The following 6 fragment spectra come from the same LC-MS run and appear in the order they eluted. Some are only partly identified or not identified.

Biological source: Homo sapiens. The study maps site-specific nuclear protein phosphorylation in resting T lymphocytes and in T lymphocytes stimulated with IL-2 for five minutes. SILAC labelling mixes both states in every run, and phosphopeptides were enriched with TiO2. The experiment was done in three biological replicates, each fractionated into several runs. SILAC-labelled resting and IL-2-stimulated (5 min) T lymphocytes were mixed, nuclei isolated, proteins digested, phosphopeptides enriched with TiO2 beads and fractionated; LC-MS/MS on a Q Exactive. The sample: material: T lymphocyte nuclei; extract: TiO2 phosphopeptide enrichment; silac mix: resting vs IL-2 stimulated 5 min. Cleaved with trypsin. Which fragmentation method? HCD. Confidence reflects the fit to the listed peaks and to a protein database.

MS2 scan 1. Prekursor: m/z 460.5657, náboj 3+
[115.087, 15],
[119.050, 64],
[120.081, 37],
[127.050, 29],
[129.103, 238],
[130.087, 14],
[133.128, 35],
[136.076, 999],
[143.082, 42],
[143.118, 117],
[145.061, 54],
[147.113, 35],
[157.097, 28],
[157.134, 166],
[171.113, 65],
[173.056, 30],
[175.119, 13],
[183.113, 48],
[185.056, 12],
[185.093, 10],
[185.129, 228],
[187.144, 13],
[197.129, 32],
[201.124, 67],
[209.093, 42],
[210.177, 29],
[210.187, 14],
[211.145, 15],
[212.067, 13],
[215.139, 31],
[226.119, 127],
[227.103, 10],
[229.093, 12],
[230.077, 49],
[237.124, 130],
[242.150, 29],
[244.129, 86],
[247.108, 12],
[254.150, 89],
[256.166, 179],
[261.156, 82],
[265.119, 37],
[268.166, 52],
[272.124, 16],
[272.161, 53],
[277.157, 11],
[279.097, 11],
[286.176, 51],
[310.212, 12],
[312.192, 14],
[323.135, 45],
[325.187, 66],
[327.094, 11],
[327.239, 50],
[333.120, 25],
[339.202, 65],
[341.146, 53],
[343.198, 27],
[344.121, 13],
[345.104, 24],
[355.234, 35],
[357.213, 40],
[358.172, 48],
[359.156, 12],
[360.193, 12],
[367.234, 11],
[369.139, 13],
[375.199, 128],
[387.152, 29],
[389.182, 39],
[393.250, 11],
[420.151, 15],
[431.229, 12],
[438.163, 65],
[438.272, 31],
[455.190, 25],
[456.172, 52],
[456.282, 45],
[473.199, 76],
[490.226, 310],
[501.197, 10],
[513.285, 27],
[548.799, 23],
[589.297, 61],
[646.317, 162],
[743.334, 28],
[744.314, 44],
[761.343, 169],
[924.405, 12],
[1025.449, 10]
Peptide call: LAAVTYN(+0.98)GVDNNK (prob. 0.99)
Theoretical neutral mass: 1378.6729 Da; Mass error: +1.7 ppm
Interpreted peaks: 115.087 = internal AA-CO; 129.103 = y1-H2O; 130.087 = y1-NH3; 136.076 = immonium Y; 143.082 = internal AA; 143.118 = internal AV-CO; 145.061 = internal N(+0.98)G-CO; 147.113 = y1; 157.097 = internal GV; 157.134 = a2; 171.113 = internal AV; 173.056 = internal N(+0.98)G; 183.113 = internal VT-H2O; 185.129 = b2; 201.124 = internal VT; 229.093 = internal NN; 230.077 = internal DN; 237.124 = internal TY-CO; 242.150 = internal AAV; 244.129 = y2-NH3; 247.108 = internal TY-H2O; 254.150 = internal AVT-H2O; 256.166 = b3; 261.156 = y2; 265.119 = internal TY; 272.124 = internal N(+0.98)GV; 272.161 = internal AVT; 279.097 = internal YN(+0.98); 327.239 = a4; 343.198 = internal AAVT; 344.121 = internal DNN; 355.234 = b4; 358.172 = y3-NH3; 375.199 = y3; 387.152 = internal N(+0.98)GVD; 438.272 = b5-H2O; 456.282 = b5; 473.199 = y4-NH3; 490.226 = y4; 589.297 = y5; 646.317 = y6; 743.334 = y7-H2O; 744.314 = y7-NH3; 761.343 = y7; 924.405 = y8; 1025.449 = y9

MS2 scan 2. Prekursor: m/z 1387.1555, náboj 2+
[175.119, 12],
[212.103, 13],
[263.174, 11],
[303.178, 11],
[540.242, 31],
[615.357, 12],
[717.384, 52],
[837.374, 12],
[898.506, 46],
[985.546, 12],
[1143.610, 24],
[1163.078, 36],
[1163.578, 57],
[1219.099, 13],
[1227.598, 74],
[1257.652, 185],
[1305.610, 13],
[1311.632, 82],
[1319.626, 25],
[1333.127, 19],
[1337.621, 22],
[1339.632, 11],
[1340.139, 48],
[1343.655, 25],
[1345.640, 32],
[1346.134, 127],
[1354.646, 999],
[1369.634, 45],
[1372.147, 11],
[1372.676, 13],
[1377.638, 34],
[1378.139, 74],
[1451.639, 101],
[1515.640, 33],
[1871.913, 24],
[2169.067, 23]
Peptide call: (+43.01)-M(+15.99)EERPAETNANVDNSASPSVAQLAGR (prob. 0.90)
Theoretical neutral mass: 2772.2733 Da; Mass error: +8.3 ppm
Interpreted peaks: 175.119 = y1; 303.178 = y3; 615.357 = y6; 898.506 = y9; 985.546 = y10; 1143.610 = y12; 1163.078 = y23++; 1163.578 = y23++ isotope; 1219.099 = y24-NH3++; 1227.598 = y24++; 1257.652 = y13; 1372.676 = y14; 1378.139 = p-H2O++; 1871.913 = y19; 2169.067 = y22

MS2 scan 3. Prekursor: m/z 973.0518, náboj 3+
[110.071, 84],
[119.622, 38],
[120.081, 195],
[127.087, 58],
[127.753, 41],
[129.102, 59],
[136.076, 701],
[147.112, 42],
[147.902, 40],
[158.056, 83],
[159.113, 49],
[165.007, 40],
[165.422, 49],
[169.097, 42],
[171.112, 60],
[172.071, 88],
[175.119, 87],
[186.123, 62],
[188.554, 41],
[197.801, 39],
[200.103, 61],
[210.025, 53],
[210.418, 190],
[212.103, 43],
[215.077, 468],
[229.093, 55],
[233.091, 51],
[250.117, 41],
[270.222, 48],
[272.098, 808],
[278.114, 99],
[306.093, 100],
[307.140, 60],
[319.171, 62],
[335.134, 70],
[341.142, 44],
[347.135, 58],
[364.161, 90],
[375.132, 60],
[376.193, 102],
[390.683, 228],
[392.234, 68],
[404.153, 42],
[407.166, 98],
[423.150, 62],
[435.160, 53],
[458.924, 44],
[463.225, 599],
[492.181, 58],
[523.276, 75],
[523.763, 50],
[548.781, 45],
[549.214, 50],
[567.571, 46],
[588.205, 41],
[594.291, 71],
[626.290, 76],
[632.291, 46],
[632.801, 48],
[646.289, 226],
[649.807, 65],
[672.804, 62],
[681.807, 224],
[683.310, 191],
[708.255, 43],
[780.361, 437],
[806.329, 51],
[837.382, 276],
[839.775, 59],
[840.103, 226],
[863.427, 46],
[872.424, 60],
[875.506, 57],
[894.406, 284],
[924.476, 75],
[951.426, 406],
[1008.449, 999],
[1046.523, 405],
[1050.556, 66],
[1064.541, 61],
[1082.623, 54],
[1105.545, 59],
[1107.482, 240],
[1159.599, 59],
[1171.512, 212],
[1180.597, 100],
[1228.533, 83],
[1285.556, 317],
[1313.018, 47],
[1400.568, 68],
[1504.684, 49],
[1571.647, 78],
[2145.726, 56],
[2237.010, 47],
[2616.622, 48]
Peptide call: (+43.01)-GGGGYGGSGDGYNGFGNDGGYGGGGPGYSGGSR (prob. 0.99)
Theoretical neutral mass: 2916.1356 Da; Mass error: -0.7 ppm
Interpreted peaks: 120.081 = immonium F; 136.076 = immonium Y; 158.056 = b2; 172.071 = internal NG; 175.119 = y1; 212.103 = internal GGP; 215.077 = b3; 229.093 = internal GGGG; 250.117 = internal YN-CO; 272.098 = b4; 278.114 = internal YN; 319.171 = y3; 335.134 = internal GYN; 376.193 = y4; 390.683 = y8++; 407.166 = a5; 435.160 = b5; 463.225 = y5; 492.181 = b6; 626.290 = y6; 683.310 = y7; 780.361 = y8; 837.382 = y9; 894.406 = y10; 951.426 = y11; 1008.449 = y12; 1171.512 = y13; 1228.533 = y14; 1285.556 = y15; 1400.568 = y16; 1571.647 = y18

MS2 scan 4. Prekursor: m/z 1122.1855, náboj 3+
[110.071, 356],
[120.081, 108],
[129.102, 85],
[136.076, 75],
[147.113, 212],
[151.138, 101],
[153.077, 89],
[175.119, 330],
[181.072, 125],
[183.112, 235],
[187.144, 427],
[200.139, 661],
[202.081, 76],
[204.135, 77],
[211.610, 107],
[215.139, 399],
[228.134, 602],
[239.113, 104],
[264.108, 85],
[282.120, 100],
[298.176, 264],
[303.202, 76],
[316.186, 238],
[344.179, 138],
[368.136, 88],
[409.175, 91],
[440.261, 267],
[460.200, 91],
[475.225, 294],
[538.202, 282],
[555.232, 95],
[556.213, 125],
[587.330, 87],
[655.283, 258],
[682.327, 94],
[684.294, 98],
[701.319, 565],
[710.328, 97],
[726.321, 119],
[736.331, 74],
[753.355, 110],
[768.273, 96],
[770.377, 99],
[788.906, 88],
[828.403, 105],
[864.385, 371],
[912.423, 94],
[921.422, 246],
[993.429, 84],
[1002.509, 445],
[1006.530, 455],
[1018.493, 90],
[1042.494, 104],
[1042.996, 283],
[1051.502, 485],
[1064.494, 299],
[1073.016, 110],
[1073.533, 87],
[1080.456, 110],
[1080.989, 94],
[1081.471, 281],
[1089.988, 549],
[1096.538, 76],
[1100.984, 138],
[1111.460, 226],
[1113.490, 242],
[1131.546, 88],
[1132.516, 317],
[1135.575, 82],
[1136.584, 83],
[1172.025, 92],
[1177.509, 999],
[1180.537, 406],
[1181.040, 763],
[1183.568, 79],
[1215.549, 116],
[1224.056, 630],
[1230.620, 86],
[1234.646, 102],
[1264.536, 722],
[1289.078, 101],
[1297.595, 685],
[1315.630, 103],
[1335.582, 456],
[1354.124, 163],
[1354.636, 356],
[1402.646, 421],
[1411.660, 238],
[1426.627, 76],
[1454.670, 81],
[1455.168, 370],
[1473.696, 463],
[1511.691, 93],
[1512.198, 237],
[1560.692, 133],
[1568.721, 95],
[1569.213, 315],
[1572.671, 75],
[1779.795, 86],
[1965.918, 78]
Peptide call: NLNNSNLFSPVNRDSENLASPSEYPENGER picked at isotope +1 (prob. 0.70); alternatively NLNNSN(+0.98)LFSPVNRDSENLASPSEYPENGER (prob. 0.15); alternatively something unlisted (prob. 0.15)
Interpreted peaks (top candidate): 120.081 = immonium F; 136.076 = immonium Y; 175.119 = y1; 200.139 = a2; 228.134 = b2; 475.225 = y4; 684.294 = y6-NH3; 701.319 = y6; 753.355 = b7-NH3; 770.377 = b7; 864.385 = y7; 993.429 = y8; 1080.456 = y9; 1172.025 = y21-NH3++; 1177.509 = y10; 1180.537 = y21++; 1181.040 = y21++ isotope; 1183.568 = b11-NH3; 1215.549 = y22-NH3++; 1224.056 = y22++; 1264.536 = y11; 1289.078 = y23-NH3++; 1297.595 = y23++; 1335.582 = y12; 1354.124 = y24++; 1354.636 = y24++ isotope; 1402.646 = y25-NH3++; 1454.670 = y26++; 1455.168 = y26++ isotope; 1511.691 = y27++; 1512.198 = y27++ isotope; 1568.721 = y28++; 1569.213 = y28++ isotope

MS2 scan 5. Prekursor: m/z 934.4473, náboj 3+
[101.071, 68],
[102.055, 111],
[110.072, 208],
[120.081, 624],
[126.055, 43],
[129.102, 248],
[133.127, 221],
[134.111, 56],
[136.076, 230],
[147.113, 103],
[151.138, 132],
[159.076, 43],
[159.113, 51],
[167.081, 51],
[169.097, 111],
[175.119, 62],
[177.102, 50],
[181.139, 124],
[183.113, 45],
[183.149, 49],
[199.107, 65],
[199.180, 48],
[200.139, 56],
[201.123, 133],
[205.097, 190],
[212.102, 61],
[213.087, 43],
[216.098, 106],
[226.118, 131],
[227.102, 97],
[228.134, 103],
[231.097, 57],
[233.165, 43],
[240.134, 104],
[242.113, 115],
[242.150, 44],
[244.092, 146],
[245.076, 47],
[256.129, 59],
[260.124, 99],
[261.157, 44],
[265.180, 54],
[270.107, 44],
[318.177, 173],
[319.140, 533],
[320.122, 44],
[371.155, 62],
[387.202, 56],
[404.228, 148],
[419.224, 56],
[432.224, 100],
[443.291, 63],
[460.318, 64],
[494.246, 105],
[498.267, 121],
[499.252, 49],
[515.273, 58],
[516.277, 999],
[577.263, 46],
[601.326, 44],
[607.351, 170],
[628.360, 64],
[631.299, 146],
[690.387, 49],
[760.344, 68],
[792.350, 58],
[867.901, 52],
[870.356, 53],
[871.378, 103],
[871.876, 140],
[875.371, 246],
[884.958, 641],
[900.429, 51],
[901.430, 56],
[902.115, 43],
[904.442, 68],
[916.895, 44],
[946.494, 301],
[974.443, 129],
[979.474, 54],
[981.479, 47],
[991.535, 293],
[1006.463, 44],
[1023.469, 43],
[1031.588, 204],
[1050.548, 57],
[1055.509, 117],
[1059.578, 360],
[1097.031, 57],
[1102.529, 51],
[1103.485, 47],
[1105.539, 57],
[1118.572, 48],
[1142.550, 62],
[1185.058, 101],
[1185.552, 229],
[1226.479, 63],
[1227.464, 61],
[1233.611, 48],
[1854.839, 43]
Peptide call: FGNIC(+57.02)VVRLPPNTNDEVDEDPTGNK picked at isotope +1 (prob. 0.75); alternatively FGNIC(+57.02)VVRLPPN(+0.98)TNDEVDEDPTGNK (prob. 0.10); alternatively FGNIC(+57.02)VVRLPPNTN(+0.98)DEVDEDPTGNK (prob. 0.05)
Interpreted peaks (top candidate): 102.055 = immonium E; 120.081 = immonium F; 129.102 = y1-H2O; 147.113 = y1; 177.102 = a2; 205.097 = b2; 256.129 = internal PTG; 261.157 = y2; 318.177 = y3; 319.140 = b3; 371.155 = internal DPTG; 404.228 = a4; 419.224 = y4; 432.224 = b4; 498.267 = y5-H2O; 499.252 = y5-NH3; 515.273 = internal C(+57.02)VVR; 516.277 = y5; 631.299 = y6; 760.344 = y7; 871.378 = y16++; 871.876 = y16++ isotope; 875.371 = y8; 946.494 = b8; 974.443 = y9; 1031.588 = a9; 1055.509 = y19++; 1059.578 = b9; 1103.485 = y10; 1185.058 = y21++; 1185.552 = y21++ isotope; 1854.839 = y17

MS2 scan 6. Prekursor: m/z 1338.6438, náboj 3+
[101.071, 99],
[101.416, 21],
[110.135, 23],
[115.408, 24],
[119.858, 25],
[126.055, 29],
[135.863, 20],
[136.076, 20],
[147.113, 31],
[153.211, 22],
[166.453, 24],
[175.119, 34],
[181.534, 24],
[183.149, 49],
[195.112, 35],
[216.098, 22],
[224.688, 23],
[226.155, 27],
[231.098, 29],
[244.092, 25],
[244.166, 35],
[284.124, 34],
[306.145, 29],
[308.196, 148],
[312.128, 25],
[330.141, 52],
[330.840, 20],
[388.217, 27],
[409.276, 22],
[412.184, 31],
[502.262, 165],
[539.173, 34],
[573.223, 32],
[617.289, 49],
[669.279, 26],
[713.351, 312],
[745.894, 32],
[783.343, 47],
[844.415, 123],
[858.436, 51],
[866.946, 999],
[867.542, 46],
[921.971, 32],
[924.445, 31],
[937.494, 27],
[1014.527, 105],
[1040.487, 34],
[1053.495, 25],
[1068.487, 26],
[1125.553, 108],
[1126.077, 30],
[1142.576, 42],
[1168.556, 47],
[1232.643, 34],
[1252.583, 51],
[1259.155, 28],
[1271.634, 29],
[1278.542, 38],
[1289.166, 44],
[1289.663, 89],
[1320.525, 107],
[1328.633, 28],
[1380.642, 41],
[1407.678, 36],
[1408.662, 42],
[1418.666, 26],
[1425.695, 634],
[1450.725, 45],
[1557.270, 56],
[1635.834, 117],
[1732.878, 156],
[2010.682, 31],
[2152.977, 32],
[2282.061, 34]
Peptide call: NSQQDLNTPDTRPAGLEEADQPPLPGEQGINLDNSGPK picked at isotope +1 (prob. 0.90)
Theoretical neutral mass: 4011.9046 Da
Interpreted peaks: 101.071 = immonium Q; 147.113 = y1; 195.112 = internal PP; 216.098 = internal SQ; 226.155 = y2-H2O; 244.092 = internal QD; 244.166 = y2; 284.124 = internal PGE; 308.196 = internal PPL; 312.128 = b3-H2O; 330.141 = b3; 388.217 = y4; 412.184 = internal ADQP; 502.262 = y5; 573.223 = b5; 617.289 = y6; 669.279 = b6-NH3; 713.351 = y14++; 844.415 = y8; 858.436 = y17-NH3++; 866.946 = y17++; 921.971 = y18-H2O++; 1014.527 = y10; 1068.487 = b20-NH3++; 1125.553 = y11-NH3; 1142.576 = y11; 1271.634 = y12; 1328.633 = y13; 1407.678 = y14-H2O; 1408.662 = y14-NH3; 1425.695 = y14; 1450.725 = y28++; 1635.834 = y16; 1732.878 = y17; 2152.977 = b20